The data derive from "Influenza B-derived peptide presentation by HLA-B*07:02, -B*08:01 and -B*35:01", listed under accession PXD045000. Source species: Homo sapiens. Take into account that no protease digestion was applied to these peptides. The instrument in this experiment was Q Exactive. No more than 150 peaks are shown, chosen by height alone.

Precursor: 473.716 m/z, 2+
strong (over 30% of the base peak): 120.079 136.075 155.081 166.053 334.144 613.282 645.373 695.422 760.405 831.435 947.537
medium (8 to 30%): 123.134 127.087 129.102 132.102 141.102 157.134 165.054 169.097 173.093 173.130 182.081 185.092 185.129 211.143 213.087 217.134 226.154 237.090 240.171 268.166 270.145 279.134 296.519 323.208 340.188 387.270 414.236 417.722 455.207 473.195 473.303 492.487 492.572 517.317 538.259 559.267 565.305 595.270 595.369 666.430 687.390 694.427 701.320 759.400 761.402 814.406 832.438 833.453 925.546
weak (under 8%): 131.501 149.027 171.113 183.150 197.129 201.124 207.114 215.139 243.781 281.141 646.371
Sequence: GPLEDTPAM[+15.9949] (prob. 99%)
Modified residues: oxidation on M9 | Chemical formula: C39H63N9O16S | Matched intensity: 25% | Protein's organism: Homo sapiens | Precursor neutral mass: 945.417 Da | Residues the ladder does not order: G1-P2, E4-T6
Matched peaks: y1 = 166.053 | y2 = 237.090 | y3 = 334.144 | b2 = 155.081 | b3 = 268.166 | b6 = 613.282 | y2-64 = 173.093 | y3-64 = 270.145 | b6-18 = 595.270 | a2 = 127.087 | a3 = 240.171 | int PLE = 340.188